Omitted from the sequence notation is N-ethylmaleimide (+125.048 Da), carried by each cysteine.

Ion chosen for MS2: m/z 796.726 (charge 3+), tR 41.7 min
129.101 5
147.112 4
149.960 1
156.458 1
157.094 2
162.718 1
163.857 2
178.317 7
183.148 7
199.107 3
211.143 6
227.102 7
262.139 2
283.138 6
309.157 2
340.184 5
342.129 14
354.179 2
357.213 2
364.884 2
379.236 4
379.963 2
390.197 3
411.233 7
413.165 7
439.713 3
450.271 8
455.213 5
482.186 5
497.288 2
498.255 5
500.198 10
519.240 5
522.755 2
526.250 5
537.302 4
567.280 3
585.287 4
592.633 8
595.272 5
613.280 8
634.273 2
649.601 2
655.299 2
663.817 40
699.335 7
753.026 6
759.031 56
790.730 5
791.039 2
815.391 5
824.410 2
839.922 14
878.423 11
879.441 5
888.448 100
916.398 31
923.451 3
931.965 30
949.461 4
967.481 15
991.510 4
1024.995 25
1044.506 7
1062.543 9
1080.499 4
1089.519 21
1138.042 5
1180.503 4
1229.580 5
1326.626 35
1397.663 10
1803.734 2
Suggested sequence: LPEDASPPALAPGQKPNADEQDK
Certainty: near certain, 99%
Not ruled out: none
Mods: none
Chemical formula: C102H162N28O38
Bond coverage: 18 of 22
Measured neutral mass: 2387.156 Da
Explained peaks: 147.112 y1, 262.139 y2, 390.197 y3, 519.240 y4, 634.273 y5, 916.398 y8, 522.755 y9++, 1229.580 y11, 1326.626 y12, 663.817 y12++, 1397.663 y13, 699.335 y13++, 839.922 y16++, 888.448 y17++, 931.965 y18++, 967.481 y19++, 1024.995 y20++, 1089.519 y21++, 1138.042 y22++, 759.031 y22+++, 211.143 b2, 340.184 b3, 455.213 b4, 526.250 b5, 613.280 b6, 878.423 b9, 991.510 b10, 1062.543 b11, 129.101 y1-H2O, 655.299 y12-NH3++, 879.441 y17-H2O++, 923.451 y18-NH3++, 595.272 b6-H2O, 183.148 a2, 498.255 a5, 585.287 a6, 790.730 precursor-H2O+++, 199.107 int PE-CO, 227.102 int PE, 283.138 int PGQ, 342.129 int PED, 354.179 int APGQ, 379.236 int PPAL, 411.233 int PGQK, 413.165 int PEDA, 450.271 int PPALA, 500.198 int PEDAS

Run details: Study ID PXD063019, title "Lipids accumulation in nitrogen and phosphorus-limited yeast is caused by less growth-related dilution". The study's record names Yarrowia lipolytica and Rhodotorula toruloides. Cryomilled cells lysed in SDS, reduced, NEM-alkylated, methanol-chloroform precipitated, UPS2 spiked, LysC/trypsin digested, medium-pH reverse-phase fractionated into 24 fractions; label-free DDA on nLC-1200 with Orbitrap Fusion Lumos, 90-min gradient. Experimental condition: strain: IFO0880; material: cells; method: label-free data-dependent acquisition, Orbitrap Fusion Lumos. enzyme=trypsin. Acquired with HCD fragmentation.